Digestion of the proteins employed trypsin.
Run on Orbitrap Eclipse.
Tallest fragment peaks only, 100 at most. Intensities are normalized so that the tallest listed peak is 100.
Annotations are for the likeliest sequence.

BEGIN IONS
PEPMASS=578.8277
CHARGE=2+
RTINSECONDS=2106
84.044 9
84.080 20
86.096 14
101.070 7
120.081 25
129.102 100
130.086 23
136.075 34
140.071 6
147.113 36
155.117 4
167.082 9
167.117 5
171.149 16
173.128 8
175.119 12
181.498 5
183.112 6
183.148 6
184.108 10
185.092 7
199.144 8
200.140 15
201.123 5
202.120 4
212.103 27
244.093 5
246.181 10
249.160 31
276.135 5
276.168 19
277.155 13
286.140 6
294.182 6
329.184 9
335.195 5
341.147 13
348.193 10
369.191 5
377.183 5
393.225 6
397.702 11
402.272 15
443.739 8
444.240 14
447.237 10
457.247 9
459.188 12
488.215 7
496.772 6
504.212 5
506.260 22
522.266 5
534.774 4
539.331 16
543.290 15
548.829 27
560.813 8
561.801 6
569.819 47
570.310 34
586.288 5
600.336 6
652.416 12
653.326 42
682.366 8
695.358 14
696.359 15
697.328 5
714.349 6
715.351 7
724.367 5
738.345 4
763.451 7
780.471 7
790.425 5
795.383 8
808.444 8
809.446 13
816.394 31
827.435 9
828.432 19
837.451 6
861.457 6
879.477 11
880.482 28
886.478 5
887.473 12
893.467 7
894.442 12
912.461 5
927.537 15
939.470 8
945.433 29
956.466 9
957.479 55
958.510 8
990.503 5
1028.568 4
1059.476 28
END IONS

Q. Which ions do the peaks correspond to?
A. 147.11 y1+ +K, 246.18 y2+ +V, 402.27 y4+ +GV, 539.33 y5+ +H, 652.42 y6+ +L, 780.47 y7+ +Q, 927.54 y8+ +F, 377.18 b3+ +QTF, 129.10 y1-H2O+, 130.09 y1-NH3+, 763.45 y7-NH3+, 212.10 b2-H2O+, 488.22 b4-NH3+, 369.19 b6-H2O++, 795.38 b7-NH3+, 397.70 b7-H2O++, 893.47 b8-H2O+, 894.44 b8-NH3+, 447.24 b8-H2O++, 496.77 b9-H2O++, 101.07 a1+, 202.12 a2+, 569.82 precursor-H2O++, 570.31 precursor-NH3++, 393.23 internal-HGVV, 84.04 immonium Q-NH3, 84.08 immonium K-NH3, 86.10 immonium L/I, 120.08 immonium F

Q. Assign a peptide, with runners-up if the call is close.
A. QTFQLHGVVK
Confidence: 0.99
Other contenders: none
Looks chimeric with: LYAISATTTSK (2+, m/z 578.32): 277.16 b2+, 335.20 y3+, 348.19 b3+, 695.36 y7+, 808.44 y8+, 879.48 y9+